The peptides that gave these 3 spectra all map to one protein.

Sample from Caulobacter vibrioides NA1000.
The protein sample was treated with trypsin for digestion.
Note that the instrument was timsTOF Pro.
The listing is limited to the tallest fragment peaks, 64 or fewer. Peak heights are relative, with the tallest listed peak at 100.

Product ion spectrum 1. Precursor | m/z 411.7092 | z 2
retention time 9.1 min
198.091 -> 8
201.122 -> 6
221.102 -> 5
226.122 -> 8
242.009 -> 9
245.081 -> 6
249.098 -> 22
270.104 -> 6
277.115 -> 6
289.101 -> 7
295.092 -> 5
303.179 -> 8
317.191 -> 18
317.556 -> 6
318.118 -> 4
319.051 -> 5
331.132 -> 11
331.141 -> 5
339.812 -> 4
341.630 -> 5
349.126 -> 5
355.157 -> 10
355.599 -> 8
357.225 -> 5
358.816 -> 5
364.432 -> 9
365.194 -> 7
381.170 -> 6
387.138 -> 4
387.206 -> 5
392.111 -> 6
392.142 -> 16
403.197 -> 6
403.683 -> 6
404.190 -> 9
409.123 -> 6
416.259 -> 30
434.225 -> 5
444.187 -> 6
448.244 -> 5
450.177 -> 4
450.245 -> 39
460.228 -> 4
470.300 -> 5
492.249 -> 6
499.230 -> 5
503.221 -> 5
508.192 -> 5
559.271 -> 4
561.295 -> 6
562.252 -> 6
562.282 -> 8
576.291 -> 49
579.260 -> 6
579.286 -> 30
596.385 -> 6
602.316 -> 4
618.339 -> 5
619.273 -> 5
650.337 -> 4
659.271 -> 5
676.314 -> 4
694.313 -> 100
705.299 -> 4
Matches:
* KDEFAGR: 0.95
Marked peaks: b2-H2O = 226.12, y3 = 303.18, b3-H2O = 355.16, int(DEF) = 392.14, prec-NH3++ = 403.20, y4 = 450.25, b4-NH3 = 503.22, y5-NH3 = 562.25, y5 = 579.29, y6-H2O = 676.31, y6 = 694.31

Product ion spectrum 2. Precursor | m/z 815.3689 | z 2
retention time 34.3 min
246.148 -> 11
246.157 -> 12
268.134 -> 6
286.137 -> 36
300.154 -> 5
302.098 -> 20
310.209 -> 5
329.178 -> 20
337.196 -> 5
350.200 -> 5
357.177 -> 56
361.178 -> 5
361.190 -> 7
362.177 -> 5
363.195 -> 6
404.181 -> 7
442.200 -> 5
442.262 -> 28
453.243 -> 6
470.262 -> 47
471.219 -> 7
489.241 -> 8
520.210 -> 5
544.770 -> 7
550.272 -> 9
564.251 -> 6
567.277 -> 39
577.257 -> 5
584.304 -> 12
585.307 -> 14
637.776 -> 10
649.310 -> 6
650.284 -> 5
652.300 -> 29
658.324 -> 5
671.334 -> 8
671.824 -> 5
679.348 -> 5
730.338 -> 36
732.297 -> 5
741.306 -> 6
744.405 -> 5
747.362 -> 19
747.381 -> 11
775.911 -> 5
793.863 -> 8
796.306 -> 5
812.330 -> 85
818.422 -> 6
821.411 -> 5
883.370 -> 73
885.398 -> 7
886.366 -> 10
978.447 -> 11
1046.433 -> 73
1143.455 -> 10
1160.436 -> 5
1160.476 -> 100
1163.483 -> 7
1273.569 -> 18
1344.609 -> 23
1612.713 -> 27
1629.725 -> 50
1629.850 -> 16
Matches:
* GLDALNYAC[Carbamidomethyl]YQDAR: 0.99
Marked peaks: y2 = 246.16, b3-H2O = 268.13, b3 = 286.14, int(LDA) = 300.15, b4 = 357.18, y3 = 361.18, a5 = 442.26, b5 = 470.26, y4 = 489.24, b6-NH3 = 567.28, b6 = 584.30, y5 = 652.30, b7-NH3 = 730.34, b7 = 747.36, y6 = 812.33, y7 = 883.37, b9 = 978.45, y8 = 1046.43, y9-NH3 = 1143.46, y9 = 1160.48, y10 = 1273.57, y11 = 1344.61, prec = 1629.73

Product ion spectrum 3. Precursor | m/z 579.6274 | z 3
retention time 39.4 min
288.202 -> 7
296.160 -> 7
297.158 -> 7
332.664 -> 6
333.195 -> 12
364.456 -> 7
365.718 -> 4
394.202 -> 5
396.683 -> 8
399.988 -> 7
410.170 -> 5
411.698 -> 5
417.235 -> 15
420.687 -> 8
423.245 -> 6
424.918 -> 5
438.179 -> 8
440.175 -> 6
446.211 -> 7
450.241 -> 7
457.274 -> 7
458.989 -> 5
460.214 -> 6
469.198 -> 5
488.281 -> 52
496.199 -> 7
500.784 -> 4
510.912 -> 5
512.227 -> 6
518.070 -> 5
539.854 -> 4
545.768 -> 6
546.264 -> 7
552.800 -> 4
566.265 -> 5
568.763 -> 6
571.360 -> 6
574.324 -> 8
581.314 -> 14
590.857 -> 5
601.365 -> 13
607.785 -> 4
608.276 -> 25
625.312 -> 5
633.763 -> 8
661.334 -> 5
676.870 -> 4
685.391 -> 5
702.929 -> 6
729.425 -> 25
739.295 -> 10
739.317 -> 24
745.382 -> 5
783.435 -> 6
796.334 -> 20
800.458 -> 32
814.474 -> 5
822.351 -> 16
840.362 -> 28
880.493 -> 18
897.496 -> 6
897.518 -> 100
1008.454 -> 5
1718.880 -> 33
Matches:
* DNHAGLMTPAQIAELR: 0.99
Marked peaks: y2 = 288.20, b8++ = 420.69, b4 = 438.18, b9-H2O++ = 460.21, y4 = 488.28, b11++ = 568.76, y5 = 601.37, b6 = 608.28, b12++ = 625.31, y13-H2O++ = 676.87, y6 = 729.43, b7 = 739.32, y7-NH3 = 783.44, y7 = 800.46, b8-H2O = 822.35, b8 = 840.36, y8-NH3 = 880.49, y8 = 897.52, b10 = 1008.45

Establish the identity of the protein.
Pyruvate dehydrogenase E1 component (CCNA_01263, A0A0H3C7Q0).

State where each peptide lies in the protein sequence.
DNHAGLMTPAQIAELR (340-355), KDEFAGR (437-443), GLDALNYACYQDAR (537-550).

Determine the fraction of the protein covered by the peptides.
Together they cover 37 out of 784 residues (5%).